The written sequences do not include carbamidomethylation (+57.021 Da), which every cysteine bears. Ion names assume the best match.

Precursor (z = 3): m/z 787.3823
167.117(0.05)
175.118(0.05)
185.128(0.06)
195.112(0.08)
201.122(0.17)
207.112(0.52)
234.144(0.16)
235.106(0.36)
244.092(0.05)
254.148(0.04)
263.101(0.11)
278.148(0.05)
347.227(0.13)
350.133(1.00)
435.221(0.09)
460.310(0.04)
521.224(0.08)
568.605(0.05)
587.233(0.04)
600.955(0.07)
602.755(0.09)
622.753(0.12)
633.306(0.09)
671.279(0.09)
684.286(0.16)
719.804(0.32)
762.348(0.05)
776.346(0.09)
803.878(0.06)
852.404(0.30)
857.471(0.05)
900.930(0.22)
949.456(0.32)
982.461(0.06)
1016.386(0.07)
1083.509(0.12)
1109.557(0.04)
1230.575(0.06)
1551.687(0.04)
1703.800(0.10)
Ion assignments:
mz,ion
234.144,y2 +SK
347.227,y3 +I
460.310,y4 +I
857.471,y7 +YYA
1109.557,y9 +HD
803.878,y14^2+
1703.800,y15 +P
852.404,y15^2+
900.930,y16^2+ +P
949.456,y17^2+ +P
235.106,b2 +SF
350.133,b3 +D
982.461,b9
207.112,a2
167.117,PP-CO internal
185.128,AI internal
195.112,PP internal
201.122,IS internal
263.101,FD internal
Assignment: SFDIPPPPMGPDHDYYAIISK
Confidence: very strong, 99%
Mods: none
Chemical formula: C110H158N24O32S
Precursor error: +2.4 ppm
Cleavages seen: 12 of 20
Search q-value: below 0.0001
Organism: Sparus aurata

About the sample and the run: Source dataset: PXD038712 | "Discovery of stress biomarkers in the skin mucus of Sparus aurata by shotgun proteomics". Origin (species): Sparus aurata. Conditions of this sample: material: skin mucus; treatment: hypoxia. The proteins underwent trypsin digestion. The mass spectrometer was Q Exactive.